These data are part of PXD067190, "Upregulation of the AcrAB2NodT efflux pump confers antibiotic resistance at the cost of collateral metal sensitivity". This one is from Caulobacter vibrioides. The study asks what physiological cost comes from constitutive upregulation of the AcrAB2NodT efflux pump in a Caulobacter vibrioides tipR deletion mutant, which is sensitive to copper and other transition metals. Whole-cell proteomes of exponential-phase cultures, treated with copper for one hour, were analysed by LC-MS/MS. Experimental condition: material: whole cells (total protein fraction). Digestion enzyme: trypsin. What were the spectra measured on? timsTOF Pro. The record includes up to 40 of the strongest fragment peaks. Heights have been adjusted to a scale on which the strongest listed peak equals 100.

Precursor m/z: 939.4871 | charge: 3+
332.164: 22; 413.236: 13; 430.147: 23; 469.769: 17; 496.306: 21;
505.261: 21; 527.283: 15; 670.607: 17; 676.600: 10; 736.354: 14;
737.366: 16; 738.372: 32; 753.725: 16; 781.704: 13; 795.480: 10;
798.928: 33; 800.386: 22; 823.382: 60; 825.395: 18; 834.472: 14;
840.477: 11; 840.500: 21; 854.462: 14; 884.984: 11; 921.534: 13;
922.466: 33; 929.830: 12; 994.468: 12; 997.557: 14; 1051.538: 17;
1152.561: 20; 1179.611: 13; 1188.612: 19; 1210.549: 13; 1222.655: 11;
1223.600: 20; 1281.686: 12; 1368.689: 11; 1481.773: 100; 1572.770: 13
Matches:
  TTGALPVTVVGEQDIIATGAVSGDELFR (prob. 60%)
Observed mass: 2815.439 Da
Marked peaks: 413.24 -> int. DIIA; 496.31 -> int. PVTVV; 736.35 -> y6; 823.38 -> y7; 840.48 -> b9; 921.53 -> b10-H2O; 922.47 -> y8; 1368.69 -> b14; 1481.77 -> b15